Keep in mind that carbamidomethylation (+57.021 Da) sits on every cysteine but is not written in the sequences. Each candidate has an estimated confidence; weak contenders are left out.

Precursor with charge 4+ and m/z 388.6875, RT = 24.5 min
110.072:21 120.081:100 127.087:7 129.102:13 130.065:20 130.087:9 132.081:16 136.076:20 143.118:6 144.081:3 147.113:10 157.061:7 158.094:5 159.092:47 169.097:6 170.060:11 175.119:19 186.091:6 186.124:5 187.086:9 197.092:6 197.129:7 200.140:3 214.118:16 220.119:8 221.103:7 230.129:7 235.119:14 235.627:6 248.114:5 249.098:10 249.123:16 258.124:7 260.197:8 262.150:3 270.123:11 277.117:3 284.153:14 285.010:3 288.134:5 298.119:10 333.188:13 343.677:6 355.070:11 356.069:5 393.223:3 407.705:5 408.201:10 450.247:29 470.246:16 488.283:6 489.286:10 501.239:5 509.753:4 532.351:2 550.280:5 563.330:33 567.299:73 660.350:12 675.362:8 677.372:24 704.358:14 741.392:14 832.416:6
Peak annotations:
175.119 y1 +R
262.150 y2 +S
333.188 y3 +A
470.246 y4 +H
235.627 y4^2
567.299 y5 +P
284.153 y5^2
704.358 y6 +H
832.416 y7 +Q
509.753 y8^2 +W
277.117 b2 +FE
158.094 y1-NH3
343.677 y6-H2O^2
407.705 y7-H2O^2
408.201 y7-NH3^2
501.239 y8-NH3^2
249.123 a2
230.129 int WA-CO
235.119 int HP
258.124 int WA
110.072 imm H
120.081 imm F
159.092 imm W
Top candidate: FEWAWQHPHASR
Confidence: 0.99
Lower-ranked matches: n/a
Mods: none
Elemental formula: C73H94N22O17
Theoretical neutral mass: 1550.7167 Da
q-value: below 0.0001
Source protein: Structure-specific endonuclease subunit SLX1 (SLX1A, Q9BQ83)
Location: 81-92
Organism: Homo sapiens

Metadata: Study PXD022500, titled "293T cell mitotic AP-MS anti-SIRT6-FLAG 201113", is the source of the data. The sample was taken from Homo sapiens. Conditions of this sample: strain: HEK293T; material: cells; treatment: paclitaxel (mitotic arrest); time: mitosis; medium: DMEM with 10% fetal bovine serum; extract: anti-FLAG immunoprecipitation, in-gel digest. For digestion, trypsin was used. MS/MS on Q Exactive HF, fragmentation by HCD.